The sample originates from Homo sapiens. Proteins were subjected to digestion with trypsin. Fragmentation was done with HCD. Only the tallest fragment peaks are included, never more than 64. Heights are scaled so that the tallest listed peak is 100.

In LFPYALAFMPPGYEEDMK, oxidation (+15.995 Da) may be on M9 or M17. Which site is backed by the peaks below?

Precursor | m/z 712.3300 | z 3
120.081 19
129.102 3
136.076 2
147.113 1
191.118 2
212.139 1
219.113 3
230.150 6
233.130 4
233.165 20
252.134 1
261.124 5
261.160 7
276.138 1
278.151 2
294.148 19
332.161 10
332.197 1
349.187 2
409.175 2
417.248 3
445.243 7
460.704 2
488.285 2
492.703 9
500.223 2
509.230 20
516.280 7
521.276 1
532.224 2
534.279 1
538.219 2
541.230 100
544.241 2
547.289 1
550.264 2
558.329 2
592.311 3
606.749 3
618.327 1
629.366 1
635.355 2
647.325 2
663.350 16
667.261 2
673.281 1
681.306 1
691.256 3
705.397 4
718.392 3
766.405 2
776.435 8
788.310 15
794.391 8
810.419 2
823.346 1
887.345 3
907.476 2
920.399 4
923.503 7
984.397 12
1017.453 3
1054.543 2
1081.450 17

y2 at 294.148, y9^2 at 541.230 and y9 at 1081.450 can be matched with the modification on M17, but not with it on M9. The modification sits at M17, so the peptide is LFPYALAFMPPGYEEDM(ox)K.

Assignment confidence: secure
Ions assigned:
147.11  y1
294.15  y2
409.18  y3
538.22  y4
667.26  y5
887.35  y7
984.40  y8
492.70  y8^2
1081.45  y9
541.23  y9^2
606.75  y10^2
261.16  b2
521.28  b4
592.31  b5
705.40  b6
776.44  b7
923.50  b8
1054.54  b9
129.10  y1-H2O
230.15  y2-CH4SO
276.14  y2-H2O
823.35  y7-CH4SO
920.40  y8-CH4SO
460.70  y8-CH4SO^2
1017.45  y9-CH4SO
509.23  y9-CH4SO^2
532.22  y9-H2O^2
233.17  a2
191.12  internal AF-CO
219.11  internal AF
233.13  internal PY-CO
252.13  internal PPG
261.12  internal PY
332.16  internal PYA
332.20  internal LAF
445.24  internal PYAL
516.28  internal PYALA
544.24  internal PPGYE
663.35  internal PYALAF
673.28  internal PPGYEE
691.26  internal PGYEED
120.08  immonium F
136.08  immonium Y